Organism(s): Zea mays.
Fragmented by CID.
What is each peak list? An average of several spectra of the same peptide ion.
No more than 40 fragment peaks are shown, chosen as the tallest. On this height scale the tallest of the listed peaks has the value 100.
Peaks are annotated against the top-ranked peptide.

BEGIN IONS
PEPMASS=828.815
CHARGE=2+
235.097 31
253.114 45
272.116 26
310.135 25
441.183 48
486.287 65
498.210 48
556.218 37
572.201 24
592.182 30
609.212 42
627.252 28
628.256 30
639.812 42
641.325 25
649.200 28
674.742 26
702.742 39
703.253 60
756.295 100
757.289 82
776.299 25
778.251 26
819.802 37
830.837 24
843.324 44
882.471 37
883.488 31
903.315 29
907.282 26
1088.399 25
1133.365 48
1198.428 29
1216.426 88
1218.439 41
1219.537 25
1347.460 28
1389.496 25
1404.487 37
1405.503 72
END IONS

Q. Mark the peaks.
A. 253.114 -> y(2) +FS | 310.135 -> y(3) +G | 272.116 -> b(3) +AAE | 498.210 -> b(5) +PE | 627.252 -> b(6) +E | 756.295 -> b(7) +E | 843.324 -> b(8) +S | 1216.426 -> b(11) +DEE | 1347.460 -> b(12) +M | 1404.487 -> b(13) +G | 1198.428 -> b(11)-H2O | 819.802 -> prec-H2O^2 | 572.201 -> int. PEEES | 757.289 -> b(7)+i

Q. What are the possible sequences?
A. AAEPEEESDEEMGFS
Match confidence: near certain, 99%
Could also be: none close